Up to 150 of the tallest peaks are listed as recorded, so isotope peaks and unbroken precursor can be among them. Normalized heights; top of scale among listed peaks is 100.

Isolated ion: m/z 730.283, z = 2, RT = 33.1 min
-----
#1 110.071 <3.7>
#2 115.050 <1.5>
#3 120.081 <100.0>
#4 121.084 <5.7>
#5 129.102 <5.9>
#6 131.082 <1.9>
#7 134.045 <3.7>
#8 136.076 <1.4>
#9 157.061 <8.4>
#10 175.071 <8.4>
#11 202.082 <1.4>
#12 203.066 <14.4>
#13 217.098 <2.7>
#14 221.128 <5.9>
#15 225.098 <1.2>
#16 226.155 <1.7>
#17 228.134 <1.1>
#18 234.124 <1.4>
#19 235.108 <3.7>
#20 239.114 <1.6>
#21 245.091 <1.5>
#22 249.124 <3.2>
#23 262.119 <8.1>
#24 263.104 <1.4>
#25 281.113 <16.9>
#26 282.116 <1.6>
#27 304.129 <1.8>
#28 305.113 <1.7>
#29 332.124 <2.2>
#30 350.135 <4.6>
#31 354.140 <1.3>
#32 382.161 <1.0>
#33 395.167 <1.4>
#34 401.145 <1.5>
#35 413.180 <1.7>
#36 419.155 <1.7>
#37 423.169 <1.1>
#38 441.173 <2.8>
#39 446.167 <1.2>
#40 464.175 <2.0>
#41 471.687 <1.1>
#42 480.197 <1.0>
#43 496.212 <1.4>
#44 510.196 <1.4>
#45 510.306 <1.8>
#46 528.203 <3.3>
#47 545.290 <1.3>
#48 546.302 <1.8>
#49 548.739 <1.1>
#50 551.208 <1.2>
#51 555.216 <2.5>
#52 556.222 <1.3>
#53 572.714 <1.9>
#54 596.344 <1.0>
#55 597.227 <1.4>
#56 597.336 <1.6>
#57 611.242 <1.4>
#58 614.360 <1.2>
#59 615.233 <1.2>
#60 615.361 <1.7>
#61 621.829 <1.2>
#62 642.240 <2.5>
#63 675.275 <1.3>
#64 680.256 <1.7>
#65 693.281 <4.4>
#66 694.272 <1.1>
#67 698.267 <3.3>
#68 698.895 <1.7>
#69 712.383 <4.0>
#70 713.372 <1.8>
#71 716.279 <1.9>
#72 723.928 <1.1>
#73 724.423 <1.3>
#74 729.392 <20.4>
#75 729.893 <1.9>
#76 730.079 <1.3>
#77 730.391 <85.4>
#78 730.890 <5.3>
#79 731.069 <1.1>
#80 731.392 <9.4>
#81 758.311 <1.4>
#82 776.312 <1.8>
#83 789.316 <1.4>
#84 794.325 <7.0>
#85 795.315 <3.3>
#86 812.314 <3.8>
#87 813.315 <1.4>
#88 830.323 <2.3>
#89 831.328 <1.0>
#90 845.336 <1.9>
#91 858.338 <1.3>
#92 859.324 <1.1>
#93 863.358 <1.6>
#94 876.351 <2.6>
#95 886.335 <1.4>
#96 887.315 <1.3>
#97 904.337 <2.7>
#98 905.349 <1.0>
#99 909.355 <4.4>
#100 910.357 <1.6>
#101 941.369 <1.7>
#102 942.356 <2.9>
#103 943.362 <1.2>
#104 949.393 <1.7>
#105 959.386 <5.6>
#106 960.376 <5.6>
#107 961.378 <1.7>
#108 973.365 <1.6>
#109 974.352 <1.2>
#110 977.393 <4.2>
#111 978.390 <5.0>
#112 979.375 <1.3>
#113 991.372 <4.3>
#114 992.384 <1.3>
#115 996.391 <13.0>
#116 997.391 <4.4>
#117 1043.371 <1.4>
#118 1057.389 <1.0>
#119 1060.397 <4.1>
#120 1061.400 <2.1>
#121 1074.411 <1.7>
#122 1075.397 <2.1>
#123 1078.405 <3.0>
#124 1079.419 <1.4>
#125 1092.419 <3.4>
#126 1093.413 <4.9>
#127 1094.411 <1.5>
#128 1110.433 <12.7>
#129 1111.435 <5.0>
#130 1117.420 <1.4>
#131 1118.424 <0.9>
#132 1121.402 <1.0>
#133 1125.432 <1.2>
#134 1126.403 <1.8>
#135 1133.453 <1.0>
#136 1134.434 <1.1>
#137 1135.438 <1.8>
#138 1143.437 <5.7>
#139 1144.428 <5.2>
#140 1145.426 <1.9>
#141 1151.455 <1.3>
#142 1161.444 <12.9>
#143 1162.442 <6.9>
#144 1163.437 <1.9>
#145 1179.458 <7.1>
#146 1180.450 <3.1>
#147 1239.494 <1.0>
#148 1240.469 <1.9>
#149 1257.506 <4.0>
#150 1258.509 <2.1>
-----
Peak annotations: Imm-F 120.08, y2 281.11, b2 203.07, y9 996.39, b11-H2O 1161.44, y10 1110.43, a2 175.07, int. FN 262.12, b11 1179.46, y7 794.33, b11-H2O M+1 1162.44, int. TF-CO 221.13, Imm-F M+1 121.08, y9-H2O 978.39, y10 M+1 1111.44, y10-NH3 1093.41, b3 350.14, y8 909.36, y6 693.28, y9 M+1 997.39, b9 991.37, b10-H2O 1060.40, y11 1257.51, Imm-H 110.07, y1 134.05, y10-H2O 1092.42, int. TF 249.12, b10 1078.41, int. SDTH 441.17, b8 904.34, a8 876.35, b3-H2O 332.12, b10-H2O M+1 1061.40, y11 M+1 1258.51, b4 464.18, b11-H2O M+2 1163.44, y11-NH3 1240.47, y7-H2O 776.31, int. THSS 413.18, int. TH 239.11, b9-H2O 973.37, y2 M+1 282.12, y8 M+1 910.36, y10-NH3 M+1 1094.41, y2-H2O 263.10, int. FN-CO 234.12, int. NS 202.08, b8-H2O 886.34, a11 1151.46, b8-NH3 887.32, y6-H2O 675.28, b9 M+1 992.38, int. DTH 354.14, b9-NH3 974.35, b4-H2O 446.17, b5 551.21, int. HS 225.10, y11-H2O 1239.49, y3 382.16, b8 M+1 905.35
Shortlist:
- SDFNSDTHSSTFD [99%]
PTMs: none
Chemical formula: C60H82N16O27
Calculated mass: 1458.5535 Da
Explained intensity: 53%
Backbone bonds with an ion: 11 of 12
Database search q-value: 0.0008
Organism: Homo sapiens
Neutral mass: 1458.551 Da
Order taken from the database: S1-D2

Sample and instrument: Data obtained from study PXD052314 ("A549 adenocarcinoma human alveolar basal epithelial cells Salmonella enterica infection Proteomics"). Species listed for the study: Escherichia coli and Homo sapiens. A549 cells infected with Salmonella enterica; MAPP proteasome-peptide isolation, proteasome pull-down and whole-cell extract; trypsin digestion for shotgun; label-free LC-MS/MS on Orbitrap Exploris 480. Experimental condition: strain: A549; material: cells. The workflow contained no protease digestion step. Acquired on Orbitrap Exploris 480 with HCD.